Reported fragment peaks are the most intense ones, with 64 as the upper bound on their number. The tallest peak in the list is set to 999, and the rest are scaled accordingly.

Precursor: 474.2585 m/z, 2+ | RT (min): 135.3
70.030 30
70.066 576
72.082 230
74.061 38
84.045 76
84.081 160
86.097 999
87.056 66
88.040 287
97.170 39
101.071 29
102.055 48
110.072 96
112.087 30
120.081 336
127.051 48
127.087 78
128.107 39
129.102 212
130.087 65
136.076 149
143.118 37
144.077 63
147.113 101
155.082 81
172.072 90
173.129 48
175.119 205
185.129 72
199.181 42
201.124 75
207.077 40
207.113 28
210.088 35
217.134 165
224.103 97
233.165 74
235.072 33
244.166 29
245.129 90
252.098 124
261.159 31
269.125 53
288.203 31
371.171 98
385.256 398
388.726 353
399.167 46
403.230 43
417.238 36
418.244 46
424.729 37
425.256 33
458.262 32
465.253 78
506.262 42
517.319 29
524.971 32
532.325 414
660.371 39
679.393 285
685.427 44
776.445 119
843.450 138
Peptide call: NGPFFPLR, 99%
Mods: none; Chemical formula: C46H66N12O10; Precursor error: -0.0 ppm; Matched intensity: 62%; Cleavages seen: 7 of 7; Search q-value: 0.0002; Measured neutral mass: 946.502 Da; Residues the ladder does not order: none
Peak annotations:
- 70.066: P immonium
- 86.097: L/I immonium
- 87.056: a1
- 112.087: R-NH3 immonium
- 120.081: F immonium
- 127.087: int GP-CO
- 144.077: a2
- 155.082: int GP
- 172.072: b2
- 175.119: y1
- 217.134: int PF-CO
- 245.129: int PF
- 252.098: b3-NH3
- 269.125: b3
- 288.203: y2
- 385.256: y3
- 388.726: y6^2
- 399.167: b4-NH3
- 417.238: y7^2
- 465.253: p-H2O^2
- 532.325: y4
- 679.393: y5
- 776.445: y6

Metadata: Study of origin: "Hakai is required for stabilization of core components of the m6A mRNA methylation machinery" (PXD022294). This sample is of Drosophila melanogaster origin. Sample details: strain: S2R+; material: cells; genotype: control knockdown (lacZ dsRNA). The peptides come from proteins digested with trypsin. Fragment spectra were generated by HCD and measured on Q Exactive Plus.